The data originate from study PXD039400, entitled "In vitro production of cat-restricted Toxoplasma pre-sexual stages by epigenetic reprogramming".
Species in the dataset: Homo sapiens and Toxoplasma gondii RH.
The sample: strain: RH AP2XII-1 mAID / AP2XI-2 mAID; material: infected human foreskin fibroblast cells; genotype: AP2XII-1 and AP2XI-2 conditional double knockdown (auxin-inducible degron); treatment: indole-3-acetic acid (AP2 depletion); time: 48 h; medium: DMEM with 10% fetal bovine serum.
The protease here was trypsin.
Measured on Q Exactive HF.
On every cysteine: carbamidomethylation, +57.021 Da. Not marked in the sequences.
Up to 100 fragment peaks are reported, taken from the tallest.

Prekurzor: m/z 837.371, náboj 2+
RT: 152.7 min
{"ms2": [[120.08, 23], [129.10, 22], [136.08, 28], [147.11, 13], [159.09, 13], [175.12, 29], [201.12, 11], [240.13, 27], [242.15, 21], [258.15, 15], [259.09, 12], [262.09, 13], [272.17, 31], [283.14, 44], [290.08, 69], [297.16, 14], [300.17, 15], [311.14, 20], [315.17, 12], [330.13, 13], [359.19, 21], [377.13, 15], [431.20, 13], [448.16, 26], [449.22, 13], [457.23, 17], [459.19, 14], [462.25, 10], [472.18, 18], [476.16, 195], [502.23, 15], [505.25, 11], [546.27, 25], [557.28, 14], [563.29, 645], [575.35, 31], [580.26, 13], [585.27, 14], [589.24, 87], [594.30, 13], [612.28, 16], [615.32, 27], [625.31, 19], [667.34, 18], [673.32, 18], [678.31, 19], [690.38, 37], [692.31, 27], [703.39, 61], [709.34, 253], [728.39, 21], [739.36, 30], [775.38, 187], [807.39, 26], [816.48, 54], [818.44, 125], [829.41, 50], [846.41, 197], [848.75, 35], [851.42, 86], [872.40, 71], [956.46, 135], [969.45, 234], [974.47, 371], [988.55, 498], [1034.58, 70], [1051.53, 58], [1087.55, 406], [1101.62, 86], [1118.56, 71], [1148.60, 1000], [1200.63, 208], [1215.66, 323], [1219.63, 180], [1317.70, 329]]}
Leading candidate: YFCSFPYPYMNGK (0.70)
Assignments: 120.08 -> imm(F), 129.10 -> y(1)-H2O+, 136.08 -> imm(Y), 147.11 -> y(1)+, 283.14 -> a(2)+, 300.17 -> y(3)-H2O+, 311.14 -> b(2)+, 449.22 -> y(4)+, 612.28 -> y(5)+, 692.31 -> y(6)-NH3+, 709.34 -> y(6)+, 872.40 -> y(7)+, 969.45 -> y(8)+